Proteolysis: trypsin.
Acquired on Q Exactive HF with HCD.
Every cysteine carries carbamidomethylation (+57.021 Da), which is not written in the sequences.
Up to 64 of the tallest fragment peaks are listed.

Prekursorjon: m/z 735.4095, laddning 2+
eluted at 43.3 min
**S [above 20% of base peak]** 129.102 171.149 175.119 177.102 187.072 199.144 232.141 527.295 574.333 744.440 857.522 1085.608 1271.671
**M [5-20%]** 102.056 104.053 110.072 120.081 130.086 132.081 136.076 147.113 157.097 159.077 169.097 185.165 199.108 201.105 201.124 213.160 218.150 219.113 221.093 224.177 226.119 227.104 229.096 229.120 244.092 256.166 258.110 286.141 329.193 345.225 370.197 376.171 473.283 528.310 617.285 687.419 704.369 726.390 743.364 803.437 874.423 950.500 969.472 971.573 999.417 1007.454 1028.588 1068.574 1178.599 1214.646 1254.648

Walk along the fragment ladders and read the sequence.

The uncharged mass of the precursor at m/z 735.4095 (2+) is 1468.804 Da.

y ladder, read from the C-terminal end, beginning with water plus a proton (19.018):
y1 175.119: +156.101 = R
y2 232.141: +57.022 = G
y3 345.225: +113.084 = L/I
y4 473.283: +128.058 = Q
y5 574.333: +101.050 = T
y6 687.419: +113.086 = L/I
y7 744.440: +57.021 = G
y8 857.522: +113.082 = L/I
y9 971.573: +114.051 = N
y10 1028.588: +57.015 = G
y11 1085.608: +57.020 = G
y12 1214.646: +129.038 = E
y13 1271.671: +57.025 = G
What remains between the final y ion and the whole peptide (MH+)? 198.14 = maybe V + V

b series | from N-terminus | start H+ (1.007):
b2 199.144: +198.137 = maybe V + V
b3 256.166: +57.022 = G

Combined: [198.137]GEGGNLGLTQLGR. These steps give only the mass of each gap. I and L are not distinguished.

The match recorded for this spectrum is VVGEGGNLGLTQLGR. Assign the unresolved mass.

Gap 198.137 -> VV (198.137)
Peptide mass: 1468.800 Da (calculated).

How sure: confident
Identified fragments: 171.149 is a2 | 744.440 is y7 | 1271.671 is y13 | 1085.608 is y11 | 574.333 is y5 | 175.119 is y1 | 129.102 is int(VG-CO) | 199.144 is b2 | 857.522 is y8 | 232.141 is y2 | 187.072 is int(GE) | 256.166 is b3 | 687.419 is y6 | 1028.588 is y10 | 345.225 is y3 | 971.573 is y9 | 244.092 is int(GEG) | 473.283 is y4 | 159.077 is int(GE-CO) | 1214.646 is y12 | 157.097 is int(VG) | 286.141 is int(VGE) | 102.056 is imm. E | 1254.648 is y13-NH3 | 1068.574 is y11-NH3